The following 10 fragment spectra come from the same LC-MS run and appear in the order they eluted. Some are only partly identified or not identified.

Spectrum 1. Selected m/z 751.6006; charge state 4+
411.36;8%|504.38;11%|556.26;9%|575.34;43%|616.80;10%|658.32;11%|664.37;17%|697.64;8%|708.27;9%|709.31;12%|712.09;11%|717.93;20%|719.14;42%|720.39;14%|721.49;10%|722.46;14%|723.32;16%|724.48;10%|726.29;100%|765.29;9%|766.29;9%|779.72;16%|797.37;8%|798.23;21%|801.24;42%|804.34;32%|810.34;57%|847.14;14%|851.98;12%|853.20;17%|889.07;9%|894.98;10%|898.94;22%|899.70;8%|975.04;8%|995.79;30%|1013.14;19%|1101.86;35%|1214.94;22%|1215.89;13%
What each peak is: 556.26 y3, 719.14 y4, 847.14 y5, 975.04 y6, 616.80 y8++, 779.72 y11++, 853.20 y12++, 995.79 y15++, 1101.86 y17++, 1214.94 y19++, 575.34 b3, 801.24 b5, 723.32 b11++, 894.98 y13-H2O++
Candidate: (itraq8)-QAAPEPDPSTM(ox)TPQEQQQYW(diox)YR
Certainty: likely
Alternatives: (itraq8)-QAAPEPDP(ox)STMTPQEQQQYW(diox)YR, long shot

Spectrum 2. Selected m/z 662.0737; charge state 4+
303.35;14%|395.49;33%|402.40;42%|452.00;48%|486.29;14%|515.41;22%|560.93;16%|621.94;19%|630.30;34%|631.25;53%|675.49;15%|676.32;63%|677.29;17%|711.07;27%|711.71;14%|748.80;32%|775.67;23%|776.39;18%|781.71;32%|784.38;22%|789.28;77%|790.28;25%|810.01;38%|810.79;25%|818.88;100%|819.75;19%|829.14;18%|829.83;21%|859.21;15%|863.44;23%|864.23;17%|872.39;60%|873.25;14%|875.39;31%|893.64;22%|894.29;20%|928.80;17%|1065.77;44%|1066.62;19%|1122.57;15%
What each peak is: 303.35 y2, 402.40 y3, 515.41 y4, 630.30 y5, 859.21 y7, 872.39 y14++, 928.80 y15++, 676.32 b3, 789.28 b4, 829.83 b11++, 894.29 b12++, 1065.77 b15++, 1122.57 b16++, 863.44 y14-H2O++, 677.29 b3 iso1, 790.28 b4 iso1
Candidate: (itraq8)-EIELLC(cam)QEH(ox)GQENDDLVQR
Certainty: likely

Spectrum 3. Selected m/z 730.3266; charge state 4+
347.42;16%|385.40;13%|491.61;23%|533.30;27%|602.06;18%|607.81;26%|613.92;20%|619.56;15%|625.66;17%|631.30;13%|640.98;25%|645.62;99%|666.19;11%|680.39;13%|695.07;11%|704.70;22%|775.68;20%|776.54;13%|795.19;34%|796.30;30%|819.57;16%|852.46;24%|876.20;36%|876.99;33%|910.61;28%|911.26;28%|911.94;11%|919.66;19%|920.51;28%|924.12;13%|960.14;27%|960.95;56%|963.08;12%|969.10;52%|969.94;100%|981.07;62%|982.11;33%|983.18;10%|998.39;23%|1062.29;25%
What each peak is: 533.30 y5, 680.39 y6, 795.19 y7, 924.12 y8, 981.07 y9, 645.62 b9++, 876.20 b12++, 969.94 b14++, 998.39 b15++, 666.19 b3-NH3, 1062.29 b16++ or y10-H2O, 982.11 y9 iso1
Candidate: (itraq8)-SYQAEHGPDFPW(diox)SVGEDM(ox)SVDGR
Certainty: long shot

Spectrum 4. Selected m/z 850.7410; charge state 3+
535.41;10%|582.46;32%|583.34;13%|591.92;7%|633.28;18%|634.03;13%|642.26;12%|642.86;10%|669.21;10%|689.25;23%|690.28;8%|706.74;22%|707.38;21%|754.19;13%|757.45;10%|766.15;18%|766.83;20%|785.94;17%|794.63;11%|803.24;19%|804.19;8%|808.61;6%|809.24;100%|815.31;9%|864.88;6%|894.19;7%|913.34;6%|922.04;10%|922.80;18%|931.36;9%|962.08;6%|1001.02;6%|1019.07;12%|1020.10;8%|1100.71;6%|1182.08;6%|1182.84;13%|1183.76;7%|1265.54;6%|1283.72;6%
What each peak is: 689.25 y5, 669.21 b3, 1283.72 b9, 766.83 b11++, 794.63 b12++, 931.36 b15++, 1265.54 b9-H2O, 706.74 b10-H2O++, 757.45 b11-H2O++, 785.94 b12-H2O++, 864.88 b14-H2O++, 690.28 y5 iso1
Candidate: (itraq8)-SYNPSDTITFTGTGDP(ox)QLC(cam)R
Certainty: toss-up

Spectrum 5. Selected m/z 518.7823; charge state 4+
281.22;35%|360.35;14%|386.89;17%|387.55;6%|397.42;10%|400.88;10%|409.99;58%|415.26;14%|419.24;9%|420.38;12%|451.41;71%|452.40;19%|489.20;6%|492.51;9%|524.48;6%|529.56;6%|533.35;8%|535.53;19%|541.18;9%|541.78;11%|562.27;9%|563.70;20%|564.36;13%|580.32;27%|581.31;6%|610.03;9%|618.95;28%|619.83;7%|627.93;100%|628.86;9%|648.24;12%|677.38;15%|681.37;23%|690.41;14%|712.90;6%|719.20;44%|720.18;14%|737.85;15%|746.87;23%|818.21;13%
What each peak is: 451.41 y1, 580.32 y2, 563.70 y6++, 627.93 y7++, 677.38 y8++, 712.90 y9++, 533.35 b2, 648.24 b3, 719.20 b4, 524.48 b7++, 690.41 b9++, 746.87 b10++, 562.27 y2-H2O, 681.37 b9-H2O++, 737.85 b10-H2O++, 452.40 y1 iso1, 581.31 y2 iso1, 720.18 b4 iso1
Candidate: (itraq8)-DIDAVQTW(diox)NLEK(itraq8)
Certainty: very likely
Formula: C77[13C]14H146N22[15N]2O30
Precursor mass error: -2.2 ppm
Bond coverage: 9 of 11
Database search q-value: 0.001
From protein: Microtubule-actin cross-linking factor 1 (Macf1, D3ZHV2)
Position in protein: 966-977
Order not shown by the fragments: D1-I2, W8-N9

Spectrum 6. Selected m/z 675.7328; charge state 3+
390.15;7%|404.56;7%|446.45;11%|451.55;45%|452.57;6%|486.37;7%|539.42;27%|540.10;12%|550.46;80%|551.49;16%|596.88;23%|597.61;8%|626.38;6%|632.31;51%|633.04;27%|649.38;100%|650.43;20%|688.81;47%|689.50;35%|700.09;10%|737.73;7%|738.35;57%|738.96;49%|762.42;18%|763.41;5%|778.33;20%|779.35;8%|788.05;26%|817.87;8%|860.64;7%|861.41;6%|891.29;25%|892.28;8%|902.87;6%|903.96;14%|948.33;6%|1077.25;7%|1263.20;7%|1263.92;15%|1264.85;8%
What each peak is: 451.55 y1, 550.46 y2, 649.38 y3, 762.42 y4, 778.33 b4, 891.29 b5, 446.45 b5++, 539.42 b7++, 596.88 b8++, 632.31 b9++, 688.81 b10++, 788.05 b12++, 738.35 b11++ or y11++, 452.57 y1 iso1, 551.49 y2 iso1, 650.43 y3 iso1, 763.41 y4 iso1, 779.35 b4 iso1, 892.28 b5 iso1
Candidate: (itraq8)-VM(ox)QVLN(deam)ADAIVVK(itraq8)
Certainty: very likely
Alternatives: (itraq8)-VM(ox)Q(deam)VLNADAIVVK(itraq8), long shot
Formula: C76[13C]14H157N21[15N]2O26S
Precursor mass error: -1.8 ppm
Bond coverage: 8 of 12
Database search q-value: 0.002
From protein: Staphylococcal nuclease domain-containing protein 1 (Snd1, Q66X93)
Position in protein: 346-358
Order not shown by the fragments: V1-V4, N6-A7

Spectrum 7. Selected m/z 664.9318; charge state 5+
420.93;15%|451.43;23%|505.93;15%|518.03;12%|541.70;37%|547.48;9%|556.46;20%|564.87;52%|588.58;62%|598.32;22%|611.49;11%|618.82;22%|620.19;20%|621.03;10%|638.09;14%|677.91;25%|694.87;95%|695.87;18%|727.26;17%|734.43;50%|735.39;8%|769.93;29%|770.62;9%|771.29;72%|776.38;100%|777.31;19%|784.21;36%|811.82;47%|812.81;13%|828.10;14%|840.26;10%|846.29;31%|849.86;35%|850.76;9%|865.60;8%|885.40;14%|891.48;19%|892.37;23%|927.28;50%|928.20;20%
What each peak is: 451.43 y1, 598.32 y2, 727.26 y3, 840.26 y4, 420.93 y4++, 505.93 y6++, 556.46 y7++, 677.91 y9++, 734.43 y10++, 769.93 y11++, 849.86 y12++, 885.40 y13++, 694.87 b10++, 776.38 b11++, 811.82 b12++, 892.37 b13++, 927.28 b14++
Candidate: (itraq8)-TATN(deam)GHC(cam)IDIYAC(cam)ALDQTGLLEM(ox)K(itraq8)
Certainty: very likely
Formula: C127[13C]14H230N36[15N]2O47S3
Precursor mass error: -3.7 ppm
Bond coverage: 12 of 23
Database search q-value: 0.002
Order not shown by the fragments: T1-I10, D16-Q17, G19-L20

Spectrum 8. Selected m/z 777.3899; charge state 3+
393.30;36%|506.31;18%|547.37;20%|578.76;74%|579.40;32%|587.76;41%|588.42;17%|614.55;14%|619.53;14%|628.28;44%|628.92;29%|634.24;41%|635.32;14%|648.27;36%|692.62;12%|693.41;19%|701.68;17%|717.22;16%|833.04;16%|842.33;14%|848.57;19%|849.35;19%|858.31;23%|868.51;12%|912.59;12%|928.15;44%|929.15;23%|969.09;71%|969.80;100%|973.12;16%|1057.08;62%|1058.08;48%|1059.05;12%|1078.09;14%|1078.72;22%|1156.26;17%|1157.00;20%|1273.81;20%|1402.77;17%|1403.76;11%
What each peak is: 393.30 y2, 506.31 y3, 634.24 y4, 928.15 y6, 1057.08 y7, 578.76 y8++, 842.33 y13++, 547.37 b2, 648.27 b3, 858.31 b5, 587.76 b8++, 1273.81 b9, 1402.77 b10, 701.68 b10++, 849.35 b12++, 969.80 b14++, 1078.72 b15++, 833.04 y13-H2O++, 628.28 b9-H2O++, 635.32 y4 iso1, 929.15 y6 iso1, 1058.08 y7 iso1, 1403.76 b10 iso1
Candidate: (itraq8)-LETPLDNSVEFM(ox)QIW(diox)R
Certainty: very likely
Formula: C96[13C]7H160N25[15N]O33S
Precursor mass error: -3.8 ppm
Bond coverage: 10 of 15
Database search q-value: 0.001
From protein: Secretagogin (Scgn, Q6R556)
Position in protein: 100-115
Order not shown by the fragments: L1-E2, P4-L5, D6-S8, F11-M12

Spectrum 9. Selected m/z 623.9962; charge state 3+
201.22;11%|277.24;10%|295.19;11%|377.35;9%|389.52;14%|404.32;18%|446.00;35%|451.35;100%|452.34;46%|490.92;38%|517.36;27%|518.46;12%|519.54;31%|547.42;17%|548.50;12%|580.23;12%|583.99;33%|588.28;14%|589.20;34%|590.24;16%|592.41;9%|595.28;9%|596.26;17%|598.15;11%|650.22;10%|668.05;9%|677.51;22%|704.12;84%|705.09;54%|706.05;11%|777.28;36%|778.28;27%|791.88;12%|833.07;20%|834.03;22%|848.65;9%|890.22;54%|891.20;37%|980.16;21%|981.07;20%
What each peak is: 589.20 y4, 295.19 y4++, 704.12 y5, 833.07 y6, 980.16 y7, 490.92 y7++, 547.42 y8++, 677.51 y10++, 517.36 b2, 777.28 b4, 890.22 b5, 519.54 b6++, 583.99 b7++, 848.65 b11++, 596.26 b3-H2O, 518.46 b2 iso1, 590.24 y4 iso1, 891.20 b5 iso1
Candidate: (itraq8)-VLPYIFEDPDW(ox)R
Certainty: likely
Alternatives: (itraq8)-VLPYIFEDP(ox)DWR, long shot

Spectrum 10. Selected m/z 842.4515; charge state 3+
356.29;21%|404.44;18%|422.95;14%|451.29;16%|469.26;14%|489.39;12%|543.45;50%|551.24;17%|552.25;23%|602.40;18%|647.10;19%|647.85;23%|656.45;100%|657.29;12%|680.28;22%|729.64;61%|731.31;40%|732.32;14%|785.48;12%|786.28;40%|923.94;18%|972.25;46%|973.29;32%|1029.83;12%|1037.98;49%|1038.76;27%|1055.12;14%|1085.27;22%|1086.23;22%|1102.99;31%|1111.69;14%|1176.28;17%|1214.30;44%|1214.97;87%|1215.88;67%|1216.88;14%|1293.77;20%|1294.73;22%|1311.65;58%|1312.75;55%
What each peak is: 451.29 y3, 552.25 y4, 680.28 y5, 1085.27 y8, 1214.30 y9, 489.39 b2, 602.40 b3, 731.31 b4, 422.95 b5++, 972.25 b6, 785.48 b11++, 923.94 b13++, 1037.98 b15++, 1111.69 b16++, 1176.28 b17++, 543.45 y8++ or b7++, 656.45 b9++ or y10++, 1311.65 b9 or y10, 732.32 b4 iso1, 973.29 b6 iso1
Candidate: (itraq8)-ALLELQLEPEELYQTFQ(deam)R
Certainty: very likely
Alternatives: (itraq8)-ALLELQLEPEELYQ(deam)TFQR, long shot
Formula: C108[13C]7H181N26[15N]O36
Precursor mass error: -1.6 ppm
Bond coverage: 13 of 17
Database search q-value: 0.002
From protein: Elongation factor 2 (Eef2, P05197)
Position in protein: 163-180
Order not shown by the fragments: A1-L2, L7-P9, L12-Y13

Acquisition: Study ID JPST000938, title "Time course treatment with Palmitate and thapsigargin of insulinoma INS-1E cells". Sample source (organism): Rattus rattus. Sample conditions: material: INS-1E insulinoma cells; strain: INS-1E. Digestion: trypsin. Which instrument and fragmentation? LTQ Orbitrap Velos and CID. Fragment masses are of low resolution, good to about 0.5 m/z.